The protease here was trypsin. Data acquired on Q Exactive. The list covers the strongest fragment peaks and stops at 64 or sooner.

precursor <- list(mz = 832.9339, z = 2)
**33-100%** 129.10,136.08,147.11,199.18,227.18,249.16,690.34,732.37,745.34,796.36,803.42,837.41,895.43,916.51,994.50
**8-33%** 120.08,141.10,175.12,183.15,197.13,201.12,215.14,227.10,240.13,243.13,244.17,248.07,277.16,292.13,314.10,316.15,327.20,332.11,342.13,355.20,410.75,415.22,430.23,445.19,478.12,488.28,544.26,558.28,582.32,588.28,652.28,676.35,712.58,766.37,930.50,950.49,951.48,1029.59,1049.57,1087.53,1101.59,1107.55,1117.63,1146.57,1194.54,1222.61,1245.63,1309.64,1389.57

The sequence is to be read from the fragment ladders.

Precursor m/z 832.9339 at 2+ works out to 1663.853 Da neutral mass.

Stepping through the y ions from the C-terminus, beginning from water plus a proton (19.018):
y1 147.11: +128.09 = K
y2 244.17: +97.06 = P
y ion 796.36: +552.19 = residues left unassigned
y ion 895.43: +99.07 = V
y ion 994.50: +99.07 = V
y ion 1222.61: +228.11 = a mass that would fit D + L/I, or E + V, or M + P
y ion 1309.64: +87.03 = S
From the last y ion up to MH+: 355.22 = residues left unassigned

b ions read from the N-terminal end; the starting point is a proton (1.007):
b2 227.18: +226.17 = tentatively L/I + L/I
b ion 558.28: +331.10 = residues left unassigned

b 227.18 plus y 1309.64 differs from the neutral mass plus two protons by 129.05 = E
b 558.28 plus y 1222.61 differs from the neutral mass plus two protons by 115.02 = D
b 558.28 plus y 994.50 differs from the neutral mass plus two protons by 113.09 = L/I

Combined: [gap 226.17]ESDLVV[gap 552.19]PK. These steps give only the mass of each gap. Read L as L or I.

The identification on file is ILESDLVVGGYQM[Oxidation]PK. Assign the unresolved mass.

Gap 226.17 -> IL (226.168)
Gap 552.19 -> GGYQM[Oxidation] (552.200)
The whole peptide comes to 1663.849 Da, against 1663.853 measured.

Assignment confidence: confident
Annotation: 895.43 is y8, 136.08 is imm(Y), 796.36 is y7, 199.18 is a2, 129.10 is y1-H2O, 732.37 is y7-CH4SO, 227.18 is b2, 994.50 is y9, 147.11 is y1, 445.19 is int LESD, 558.28 is b5, 930.50 is y9-CH4SO, 1309.64 is y12, 1222.61 is y11, 327.20 is y3-CH4SO, 244.17 is y2, 316.15 is int SDL, 314.10 is int ESD-H2O, 415.22 is int SDLV, 332.11 is int ESD